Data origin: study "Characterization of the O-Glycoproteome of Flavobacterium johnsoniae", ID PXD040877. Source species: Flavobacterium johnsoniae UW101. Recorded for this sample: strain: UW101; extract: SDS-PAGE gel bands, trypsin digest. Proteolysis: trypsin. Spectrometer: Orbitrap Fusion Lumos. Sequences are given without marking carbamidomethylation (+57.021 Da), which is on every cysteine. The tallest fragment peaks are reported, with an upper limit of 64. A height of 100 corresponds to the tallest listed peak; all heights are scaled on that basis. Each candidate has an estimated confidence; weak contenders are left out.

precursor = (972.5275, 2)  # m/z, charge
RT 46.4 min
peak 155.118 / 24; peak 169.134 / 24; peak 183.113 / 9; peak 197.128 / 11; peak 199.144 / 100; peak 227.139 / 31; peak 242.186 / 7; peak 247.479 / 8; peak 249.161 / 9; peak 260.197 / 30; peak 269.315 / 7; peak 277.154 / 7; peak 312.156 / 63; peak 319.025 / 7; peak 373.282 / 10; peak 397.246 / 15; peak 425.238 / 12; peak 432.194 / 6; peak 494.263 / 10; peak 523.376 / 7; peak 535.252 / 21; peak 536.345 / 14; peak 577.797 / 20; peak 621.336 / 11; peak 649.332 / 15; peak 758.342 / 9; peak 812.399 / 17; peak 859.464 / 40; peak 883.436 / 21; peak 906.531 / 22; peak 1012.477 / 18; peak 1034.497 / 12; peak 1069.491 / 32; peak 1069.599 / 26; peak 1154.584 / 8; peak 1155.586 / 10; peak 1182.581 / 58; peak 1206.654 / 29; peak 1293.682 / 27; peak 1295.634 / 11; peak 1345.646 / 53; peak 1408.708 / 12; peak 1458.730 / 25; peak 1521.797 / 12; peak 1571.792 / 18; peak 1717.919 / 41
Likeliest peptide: [Delta:H(2)C(2)]-TVPVDLSHYAEGIYIIK (70%)
Fragment matches:
peak 155.118 / 24 n/a; peak 169.134 / 24 int(VP-CO); peak 183.113 / 9 n/a; peak 197.128 / 11 int(VP); peak 199.144 / 100 a2; peak 227.139 / 31 b2; peak 242.186 / 7 y2-H2O; peak 247.479 / 8 n/a; peak 249.161 / 9 int(IY-CO); peak 260.197 / 30 y2; peak 269.315 / 7 n/a; peak 277.154 / 7 int(IY); peak 312.156 / 63 int(PVD); peak 319.025 / 7 n/a; peak 373.282 / 10 y3; peak 397.246 / 15 n/a; peak 425.238 / 12 int(PVDL); peak 432.194 / 6 n/a; peak 494.263 / 10 n/a; peak 523.376 / 7 n/a; peak 535.252 / 21 n/a; peak 536.345 / 14 y4; peak 577.797 / 20 n/a; peak 621.336 / 11 n/a; peak 649.332 / 15 int(PVDLSH); peak 758.342 / 9 n/a; peak 812.399 / 17 n/a; peak 859.464 / 40 y15++; peak 883.436 / 21 n/a; peak 906.531 / 22 y8; peak 1012.477 / 18 n/a; peak 1034.497 / 12 n/a; peak 1069.491 / 32 n/a; peak 1069.599 / 26 y9; peak 1154.584 / 8 n/a; peak 1155.586 / 10 n/a; peak 1182.581 / 58 n/a; peak 1206.654 / 29 y10; peak 1293.682 / 27 y11; peak 1295.634 / 11 b12; peak 1345.646 / 53 n/a; peak 1408.708 / 12 b13; peak 1458.730 / 25 n/a; peak 1521.797 / 12 y13; peak 1571.792 / 18 n/a; peak 1717.919 / 41 y15